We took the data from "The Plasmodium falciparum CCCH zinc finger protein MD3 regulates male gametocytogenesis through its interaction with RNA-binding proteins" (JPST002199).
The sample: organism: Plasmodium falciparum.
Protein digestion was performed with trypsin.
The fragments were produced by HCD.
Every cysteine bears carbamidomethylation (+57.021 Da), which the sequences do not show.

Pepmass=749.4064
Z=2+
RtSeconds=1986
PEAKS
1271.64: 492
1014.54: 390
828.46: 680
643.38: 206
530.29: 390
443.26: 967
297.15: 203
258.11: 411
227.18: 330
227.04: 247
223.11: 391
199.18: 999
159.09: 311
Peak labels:
159.09: immonium W
199.18: a2
227.18: b2
258.11: int GEA
297.15: int PAQ
443.26: y4
530.29: y5
643.38: y6
828.46: y8
1014.54: y9
1271.64: y12
Candidate peptides:
* LIGEAWGQLSPAQK (0.90)
Elemental formula: C68H108N18O20 | Precursor mass error: -0.3 ppm | Explained intensity: 89% | Cleavages seen: 6 of 13 | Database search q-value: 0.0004 | Observed mass: 1496.798 Da | Order not shown by the fragments: G3-A5, G7-Q8, P11-K14